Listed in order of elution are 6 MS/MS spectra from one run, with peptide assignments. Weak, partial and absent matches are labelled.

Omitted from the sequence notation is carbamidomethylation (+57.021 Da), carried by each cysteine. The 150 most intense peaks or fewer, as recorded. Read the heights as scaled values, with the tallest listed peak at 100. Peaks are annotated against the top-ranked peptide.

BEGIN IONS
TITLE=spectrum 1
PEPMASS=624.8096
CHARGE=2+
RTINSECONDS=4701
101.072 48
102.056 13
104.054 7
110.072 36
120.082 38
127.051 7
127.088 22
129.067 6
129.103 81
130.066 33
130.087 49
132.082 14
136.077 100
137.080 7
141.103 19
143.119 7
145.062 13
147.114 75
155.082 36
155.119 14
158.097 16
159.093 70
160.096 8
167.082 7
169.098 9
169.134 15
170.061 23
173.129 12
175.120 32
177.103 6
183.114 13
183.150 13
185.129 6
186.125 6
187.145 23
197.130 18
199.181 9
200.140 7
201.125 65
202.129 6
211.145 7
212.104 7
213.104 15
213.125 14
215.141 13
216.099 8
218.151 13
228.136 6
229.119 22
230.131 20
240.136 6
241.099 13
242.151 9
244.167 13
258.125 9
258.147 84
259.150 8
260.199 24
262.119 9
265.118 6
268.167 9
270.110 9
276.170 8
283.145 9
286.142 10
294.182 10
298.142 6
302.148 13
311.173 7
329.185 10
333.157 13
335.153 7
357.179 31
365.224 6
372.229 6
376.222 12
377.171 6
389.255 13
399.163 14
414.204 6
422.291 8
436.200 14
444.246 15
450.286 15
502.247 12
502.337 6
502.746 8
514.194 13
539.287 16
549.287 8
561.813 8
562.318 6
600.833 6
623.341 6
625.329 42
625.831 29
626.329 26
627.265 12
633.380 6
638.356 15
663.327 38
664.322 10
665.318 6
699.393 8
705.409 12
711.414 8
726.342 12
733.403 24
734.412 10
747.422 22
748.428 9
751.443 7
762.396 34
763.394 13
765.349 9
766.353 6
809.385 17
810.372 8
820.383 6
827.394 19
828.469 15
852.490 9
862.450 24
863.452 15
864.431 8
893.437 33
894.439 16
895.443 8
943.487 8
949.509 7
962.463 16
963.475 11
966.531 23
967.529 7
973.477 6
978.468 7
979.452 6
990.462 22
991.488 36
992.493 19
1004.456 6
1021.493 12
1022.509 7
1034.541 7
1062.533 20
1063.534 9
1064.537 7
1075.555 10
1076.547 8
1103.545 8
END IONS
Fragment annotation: 159.093 = W immonium | 991.488 = y8 | 175.120 = y1 | 862.450 = y7 | 747.422 = y6 | 230.131 = a2 | 1062.533 = y9 | 992.493 = y8 iso1 | 863.452 = y7 iso1 | 102.056 = E immonium | 389.255 = y3 | 748.428 = y6 iso1 | 258.125 = b2 | 1063.534 = y9 iso1 | 276.170 = y2 | 160.096 = W immonium iso1 | 1064.537 = y9 iso2 | 104.054 = M immonium | 633.380 = y5 | 372.229 = y3-NH3 | 502.337 = y4 | 973.477 = y8-H2O
Peptide: WAEN[Deamidated]NMILTR, probable, 90%
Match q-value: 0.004 | From protein: Acetyl-CoA hydrolase (ACH1, P83773) | Position in protein: 82-91 | Observed mass: 1247.605 Da

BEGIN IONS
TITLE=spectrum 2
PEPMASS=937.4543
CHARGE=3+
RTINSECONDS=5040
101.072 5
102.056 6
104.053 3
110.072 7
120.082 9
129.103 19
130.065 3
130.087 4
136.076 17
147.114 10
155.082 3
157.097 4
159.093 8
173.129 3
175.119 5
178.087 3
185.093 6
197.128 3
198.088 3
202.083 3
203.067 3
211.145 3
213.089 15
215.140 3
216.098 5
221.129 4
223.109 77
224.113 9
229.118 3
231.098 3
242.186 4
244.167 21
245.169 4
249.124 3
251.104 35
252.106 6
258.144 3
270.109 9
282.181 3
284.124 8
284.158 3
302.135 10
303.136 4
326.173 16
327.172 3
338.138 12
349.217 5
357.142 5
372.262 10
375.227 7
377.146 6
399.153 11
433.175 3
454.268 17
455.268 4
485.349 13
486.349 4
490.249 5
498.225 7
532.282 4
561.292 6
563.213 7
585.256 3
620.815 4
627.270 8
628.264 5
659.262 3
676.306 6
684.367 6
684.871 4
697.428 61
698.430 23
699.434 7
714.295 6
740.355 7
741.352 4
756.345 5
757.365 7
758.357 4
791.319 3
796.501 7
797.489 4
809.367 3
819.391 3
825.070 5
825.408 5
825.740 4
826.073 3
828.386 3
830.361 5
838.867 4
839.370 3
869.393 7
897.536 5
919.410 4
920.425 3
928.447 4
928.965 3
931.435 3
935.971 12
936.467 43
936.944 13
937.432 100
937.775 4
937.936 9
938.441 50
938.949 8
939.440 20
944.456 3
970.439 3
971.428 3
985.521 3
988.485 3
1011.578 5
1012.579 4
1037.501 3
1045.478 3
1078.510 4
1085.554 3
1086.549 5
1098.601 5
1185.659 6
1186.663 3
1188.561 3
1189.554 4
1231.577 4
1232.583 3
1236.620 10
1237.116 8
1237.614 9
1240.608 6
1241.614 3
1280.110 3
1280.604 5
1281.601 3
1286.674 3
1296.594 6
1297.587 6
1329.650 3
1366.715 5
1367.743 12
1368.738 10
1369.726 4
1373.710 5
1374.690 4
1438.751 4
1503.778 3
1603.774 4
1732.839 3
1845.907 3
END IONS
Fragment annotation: 223.109 = a2 | 697.428 = y6 | 251.104 = b2 | 698.430 = y6 iso1 | 244.167 = y2 | 129.103 = y1-H2O | 136.076 = Y immonium | 454.268 = internal PDIK | 326.173 = internal PDI | 213.089 = internal PD | 485.349 = y4 | 338.138 = b3 | 399.153 = internal PGDE | 147.114 = y1 | 1236.620 = y23²⁺ | 372.262 = y3 | 1237.614 = y23²⁺ iso2 | 224.113 = a2 iso1 | 270.109 = internal PGD | 627.270 = internal PGDEVE | 1237.116 = y23²⁺ iso1 | 699.434 = y6 iso2 | 498.225 = internal PGDEV | 796.501 = y7 | 1185.659 = y11 | 102.056 = E immonium | 185.093 = internal SP | 252.106 = b2 iso1 | 349.217 = y6²⁺ | 1011.578 = y9 | 1280.604 = y24²⁺ iso1 | 1373.710 = y13 | 1098.601 = y10 | 216.098 = internal NT | 897.536 = y8 | 357.142 = internal SPGD | 486.349 = y4 iso1 | 455.268 = internal PDIK iso1 | 1012.579 = y9 iso1 | 157.097 = internal SP-CO | 245.169 = y2 iso1 | 130.087 = y1-NH3 | 242.186 = internal IK | 229.118 = internal EV | 1280.110 = y24²⁺ | 155.082 = internal PG | 1186.663 = y11 iso1 | 202.083 = internal SN | 1286.674 = y12 | 1732.839 = y16 | 197.128 = internal VP | 931.435 = prec-NH3³⁺ | 231.098 = internal ET | 198.088 = internal NT-H2O
Peptide: SYSPGDEVELETESTSSNTVPDIKPK at M+1, confident, 99%
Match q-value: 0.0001 | From protein: Protein kinase (ABC1, A0A1D8PCI9) | Position in protein: 94-119 | Observed mass: 2809.341 Da (M+1 peak)

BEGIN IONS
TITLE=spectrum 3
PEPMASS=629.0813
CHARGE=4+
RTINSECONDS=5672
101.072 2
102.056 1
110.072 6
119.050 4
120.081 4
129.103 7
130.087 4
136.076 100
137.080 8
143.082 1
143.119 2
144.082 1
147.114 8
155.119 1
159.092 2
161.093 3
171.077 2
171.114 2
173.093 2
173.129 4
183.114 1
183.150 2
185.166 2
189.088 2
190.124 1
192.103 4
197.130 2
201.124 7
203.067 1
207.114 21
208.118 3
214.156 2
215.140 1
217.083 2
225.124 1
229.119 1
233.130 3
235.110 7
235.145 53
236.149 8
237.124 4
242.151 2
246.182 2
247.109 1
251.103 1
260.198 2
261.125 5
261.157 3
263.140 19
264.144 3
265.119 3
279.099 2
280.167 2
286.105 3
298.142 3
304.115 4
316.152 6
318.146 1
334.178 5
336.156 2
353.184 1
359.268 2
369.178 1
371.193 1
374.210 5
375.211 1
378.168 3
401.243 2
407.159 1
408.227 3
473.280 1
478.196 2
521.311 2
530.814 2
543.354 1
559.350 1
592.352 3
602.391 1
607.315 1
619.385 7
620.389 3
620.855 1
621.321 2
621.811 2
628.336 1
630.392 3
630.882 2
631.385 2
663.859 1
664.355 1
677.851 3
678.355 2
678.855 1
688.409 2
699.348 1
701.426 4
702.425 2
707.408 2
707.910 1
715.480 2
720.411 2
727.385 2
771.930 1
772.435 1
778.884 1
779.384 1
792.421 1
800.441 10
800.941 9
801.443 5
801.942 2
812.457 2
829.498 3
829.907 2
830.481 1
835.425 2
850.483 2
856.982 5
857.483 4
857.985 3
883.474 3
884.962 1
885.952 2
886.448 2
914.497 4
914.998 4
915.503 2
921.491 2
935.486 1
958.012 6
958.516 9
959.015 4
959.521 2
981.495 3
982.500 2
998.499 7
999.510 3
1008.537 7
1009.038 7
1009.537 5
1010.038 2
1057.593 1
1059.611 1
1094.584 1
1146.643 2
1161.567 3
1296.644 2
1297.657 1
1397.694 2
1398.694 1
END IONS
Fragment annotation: 136.076 = Y immonium | 235.145 = a2 | 207.114 = internal AY-CO | 263.140 = b2 | 800.441 = y14²⁺ | 800.941 = y14²⁺ iso1 | 958.516 = y17²⁺ iso1 | 236.149 = a2 iso1 | 137.080 = Y immonium iso1 | 147.114 = y1 | 235.110 = internal AY | 201.124 = internal DI-CO | 619.385 = y5 | 1009.038 = y18²⁺ iso1 | 129.103 = y1-H2O | 1008.537 = y18²⁺ | 958.012 = y17²⁺ | 110.072 = H immonium | 316.152 = internal SDI | 261.125 = internal PY | 334.178 = b3 | 374.210 = internal PYL | 856.982 = y15²⁺ | 1009.537 = y18²⁺ iso2 | 801.443 = y14²⁺ iso2 | 857.483 = y15²⁺ iso1 | 304.115 = internal TSD | 959.015 = y17²⁺ iso2 | 914.998 = y16²⁺ iso1 | 130.087 = y1-NH3 | 237.124 = internal YT-CO | 914.497 = y16²⁺ | 120.081 = F immonium | 233.130 = internal PY-CO | 298.142 = internal SDI-H2O | 620.389 = y5 iso1 | 264.144 = b2 iso1 | 857.985 = y15²⁺ iso2 | 161.093 = internal TS-CO | 208.118 = internal AY-CO iso1 | 265.119 = internal YT | 286.105 = internal TSD-H2O | 171.114 = internal VA | 189.088 = internal TS | 143.119 = internal VA-CO | 246.182 = y2 | 707.408 = y12²⁺ | 959.521 = y17²⁺ iso3 | 915.503 = y16²⁺ iso2 | 197.130 = internal PV | 1010.038 = y18²⁺ iso3 | 359.268 = y3 | 171.077 = internal TS-H2O | 801.942 = y14²⁺ iso3 | 336.156 = internal AYT | 217.083 = internal ES | 707.910 = y12²⁺ iso1 | 473.280 = internal PYLV | 375.211 = internal PYL iso1 | 229.119 = internal DI | 102.056 = E immonium | 203.067 = internal SD | 247.109 = internal YT-H2O | 318.146 = internal AYT-H2O | 771.930 = y13²⁺ | 772.435 = y13²⁺ iso1
Peptide: YVAYTSDIGESFRPVAHPYLVK at M+1, confident, 99%
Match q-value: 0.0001 | From protein: Mitochondrial fission process protein 1 (CAALFM_CR05450CA, A0A1D8PT01) | Position in protein: 47-68 | Observed mass: 2512.296 Da (M+1 peak)

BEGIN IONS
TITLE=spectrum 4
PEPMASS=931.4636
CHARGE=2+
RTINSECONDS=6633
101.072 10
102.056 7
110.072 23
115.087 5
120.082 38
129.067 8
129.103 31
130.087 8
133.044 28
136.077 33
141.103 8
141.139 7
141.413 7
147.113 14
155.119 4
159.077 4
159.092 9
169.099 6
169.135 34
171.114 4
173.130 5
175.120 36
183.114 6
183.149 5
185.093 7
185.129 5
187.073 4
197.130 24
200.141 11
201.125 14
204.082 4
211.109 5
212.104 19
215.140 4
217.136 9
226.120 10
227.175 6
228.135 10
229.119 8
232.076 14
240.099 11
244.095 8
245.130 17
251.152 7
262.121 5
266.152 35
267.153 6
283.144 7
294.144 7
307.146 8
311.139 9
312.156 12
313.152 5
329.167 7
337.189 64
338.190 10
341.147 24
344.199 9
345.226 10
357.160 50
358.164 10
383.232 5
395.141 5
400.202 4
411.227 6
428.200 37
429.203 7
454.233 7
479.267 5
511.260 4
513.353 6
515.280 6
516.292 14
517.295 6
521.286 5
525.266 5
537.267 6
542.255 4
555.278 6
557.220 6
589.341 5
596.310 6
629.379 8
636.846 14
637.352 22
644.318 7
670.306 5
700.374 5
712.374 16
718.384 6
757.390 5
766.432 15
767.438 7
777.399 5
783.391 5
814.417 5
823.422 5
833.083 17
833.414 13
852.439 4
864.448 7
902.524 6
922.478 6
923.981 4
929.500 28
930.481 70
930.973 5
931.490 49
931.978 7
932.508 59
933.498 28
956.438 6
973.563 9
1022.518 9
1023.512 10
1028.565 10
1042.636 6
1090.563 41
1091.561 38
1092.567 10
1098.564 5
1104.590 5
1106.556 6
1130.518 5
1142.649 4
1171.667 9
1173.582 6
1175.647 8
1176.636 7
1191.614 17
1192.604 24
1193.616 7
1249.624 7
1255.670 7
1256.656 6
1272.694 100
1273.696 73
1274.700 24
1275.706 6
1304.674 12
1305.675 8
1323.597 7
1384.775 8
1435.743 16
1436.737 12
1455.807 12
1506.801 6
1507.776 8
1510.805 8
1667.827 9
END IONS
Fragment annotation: 1090.563 = y9 | 120.082 = F immonium | 1091.561 = y9 iso1 | 175.120 = y1 | 1191.614 = y10 | 1304.674 = y11 | 101.072 = Q immonium | 1092.567 = y9 iso2 | 1305.675 = y11 iso1 | 102.056 = E immonium | 864.448 = y7 | 1323.597 = b12-NH3 | 596.310 = y10²⁺ | 1173.582 = y10-H2O | 718.384 = y6-NH3 | 557.220 = b5 | 537.267 = y9-NH3²⁺ | 670.306 = b6 | 814.417 = y14-NH3²⁺ | 521.286 = y4
Peptide: TDPNELTPEEITQFAR at M+1, possible, 50%
Observed mass: 1860.913 Da (M+1 peak)

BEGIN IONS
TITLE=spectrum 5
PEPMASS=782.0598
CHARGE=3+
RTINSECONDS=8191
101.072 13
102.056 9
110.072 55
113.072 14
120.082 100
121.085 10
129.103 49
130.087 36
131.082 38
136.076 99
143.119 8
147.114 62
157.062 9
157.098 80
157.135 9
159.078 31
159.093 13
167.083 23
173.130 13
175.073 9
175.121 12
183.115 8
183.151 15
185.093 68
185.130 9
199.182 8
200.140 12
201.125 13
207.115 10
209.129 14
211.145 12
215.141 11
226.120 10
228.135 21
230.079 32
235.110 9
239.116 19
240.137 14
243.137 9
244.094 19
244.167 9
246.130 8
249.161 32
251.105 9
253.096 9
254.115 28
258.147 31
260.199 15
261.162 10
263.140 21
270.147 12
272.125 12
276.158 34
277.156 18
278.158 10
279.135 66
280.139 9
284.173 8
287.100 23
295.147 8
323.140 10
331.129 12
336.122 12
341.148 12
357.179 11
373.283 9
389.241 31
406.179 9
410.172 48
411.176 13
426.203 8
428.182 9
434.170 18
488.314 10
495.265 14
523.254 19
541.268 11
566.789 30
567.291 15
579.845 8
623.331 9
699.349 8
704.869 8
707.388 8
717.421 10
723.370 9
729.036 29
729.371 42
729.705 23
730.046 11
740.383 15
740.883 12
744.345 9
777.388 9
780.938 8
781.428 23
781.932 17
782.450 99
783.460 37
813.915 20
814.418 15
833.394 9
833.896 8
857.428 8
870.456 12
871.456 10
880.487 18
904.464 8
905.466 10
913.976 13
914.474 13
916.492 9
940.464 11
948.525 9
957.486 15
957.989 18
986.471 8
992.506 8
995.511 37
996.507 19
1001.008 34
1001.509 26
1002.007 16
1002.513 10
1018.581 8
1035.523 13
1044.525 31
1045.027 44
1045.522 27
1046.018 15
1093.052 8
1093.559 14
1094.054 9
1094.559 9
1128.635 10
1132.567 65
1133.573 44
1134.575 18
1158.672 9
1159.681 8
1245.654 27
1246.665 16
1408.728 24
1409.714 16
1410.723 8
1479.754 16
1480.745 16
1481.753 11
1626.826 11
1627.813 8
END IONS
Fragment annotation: 120.082 = F immonium | 136.076 = Y immonium | 157.098 = internal SP-CO | 185.093 = internal SP | 1132.567 = y9 | 147.114 = y1 | 110.072 = H immonium | 129.103 = y1-H2O | 1133.573 = y9 iso1 | 1045.027 = y18²⁺ iso1 | 729.371 = y19³⁺ iso1 | 131.082 = a2 | 995.511 = y8 | 130.087 = y1-NH3 | 1001.008 = y17²⁺ | 276.158 = y2 | 249.161 = internal YI-CO | 258.147 = y2-H2O | 389.241 = y3 | 159.078 = b2 | 1044.525 = y18²⁺ | 566.789 = y9²⁺ | 729.036 = y19³⁺ | 254.115 = internal SPS-H2O | 1245.654 = y10 | 1045.522 = y18²⁺ iso2 | 1001.509 = y17²⁺ iso1 | 1408.728 = y11 | 729.705 = y19³⁺ iso2 | 167.083 = internal SP-H2O | 228.135 = a3 | 813.915 = y13²⁺ | 996.507 = y8 iso1 | 880.487 = y7 | 1134.575 = y9 iso2 | 277.156 = internal YI | 957.989 = y16²⁺ iso1 | 1479.754 = y12 | 1480.745 = y12 iso1 | 1246.665 = y10 iso1 | 1002.007 = y17²⁺ iso2 | 814.418 = y13²⁺ iso1 | 957.486 = y16²⁺ | 740.383 = y12²⁺ | 1046.018 = y18²⁺ iso3 | 567.291 = y9²⁺ iso1 | 1093.559 = y19²⁺ iso1 | 495.265 = internal LFAY | 914.474 = y15²⁺ iso1 | 173.130 = internal SL-CO | 201.125 = internal SL | 1035.523 = y18-H2O²⁺ | 913.976 = y15²⁺ | 272.125 = internal SPS | 740.883 = y12²⁺ iso1 | 870.456 = y14²⁺ | 730.046 = y19³⁺ iso3 | 1626.826 = y13 | 1481.753 = y12 iso2 | 215.141 = internal TL | 261.162 = internal LF | 207.115 = internal AY-CO | 905.466 = y15-NH3²⁺ | 121.085 = F immonium iso1 | 1002.513 = y17²⁺ iso3 | 717.421 = y6 | 1094.054 = y19²⁺ iso2 | 243.137 = internal LE | 157.062 = internal SS-H2O | 102.056 = E immonium | 175.073 = internal SS | 235.110 = internal AY | 253.096 = internal HD | 623.331 = y10²⁺ | 1094.559 = y19²⁺ iso3 | 183.115 = internal SL-H2O | 1093.052 = y19²⁺ | 704.869 = y11²⁺
Peptide: ASPSSSSLFAYIHDYNTLLEK at M+1, confident, 99%
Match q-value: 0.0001 | From protein: Uncharacterized protein (CAALFM_C203450WA, A0A1D8PGU5) | Position in protein: 48-68 | Observed mass: 2343.158 Da (M+1 peak)

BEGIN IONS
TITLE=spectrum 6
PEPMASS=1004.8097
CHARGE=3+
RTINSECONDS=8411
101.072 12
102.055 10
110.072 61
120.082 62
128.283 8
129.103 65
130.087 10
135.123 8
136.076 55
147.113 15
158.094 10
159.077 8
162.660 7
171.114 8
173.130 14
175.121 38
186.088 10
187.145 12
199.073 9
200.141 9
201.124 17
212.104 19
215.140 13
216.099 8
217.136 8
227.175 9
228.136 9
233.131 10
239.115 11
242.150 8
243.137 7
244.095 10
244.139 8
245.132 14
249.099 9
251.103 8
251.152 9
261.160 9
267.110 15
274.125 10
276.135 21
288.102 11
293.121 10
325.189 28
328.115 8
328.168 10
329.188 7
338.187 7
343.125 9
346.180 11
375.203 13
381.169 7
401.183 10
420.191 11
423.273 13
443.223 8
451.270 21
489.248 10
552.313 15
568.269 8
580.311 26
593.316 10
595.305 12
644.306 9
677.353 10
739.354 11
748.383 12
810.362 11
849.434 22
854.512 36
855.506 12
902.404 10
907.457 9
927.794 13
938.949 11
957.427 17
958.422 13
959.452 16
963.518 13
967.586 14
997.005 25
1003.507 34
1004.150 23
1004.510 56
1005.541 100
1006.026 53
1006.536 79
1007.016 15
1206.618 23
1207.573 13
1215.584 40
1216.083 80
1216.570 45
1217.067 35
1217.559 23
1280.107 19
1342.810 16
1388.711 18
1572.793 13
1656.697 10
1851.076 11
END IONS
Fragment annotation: 1216.083 = y21²⁺ iso1 | 129.103 = y1-H2O | 120.082 = F immonium | 110.072 = H immonium | 1215.584 = y21²⁺ | 1206.618 = y10 | 957.427 = b9 | 147.113 = y1 | 245.132 = y4²⁺ | 958.422 = b9 iso1 | 375.203 = y3 | 595.305 = y10-NH3²⁺ | 101.072 = Q immonium | 810.362 = b8 | 102.055 = E immonium | 130.087 = y1-NH3 | 489.248 = y4 | 261.160 = y2
Peptide: VSSGNHNNFPFTLSSESTLQDFLNNNK at M+1, likely, 75%; or VSSGNHNNFPFTLSSESTLQ[Deamidated]DFLNNNK, unlikely, 10%
From protein: Carbonic anhydrase (NCE103, Q5AJ71) | Position in protein: 49-75 | Observed mass: 3011.407 Da (M+1 peak)

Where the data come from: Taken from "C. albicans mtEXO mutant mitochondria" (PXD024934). The specimen is from Candida albicans. Experimental condition: material: isolated mitochondria; extract: FASP trypsin digest. Proteins were cut into peptides with trypsin. MS2 spectra: HCD, acquired on LTQ Orbitrap Elite.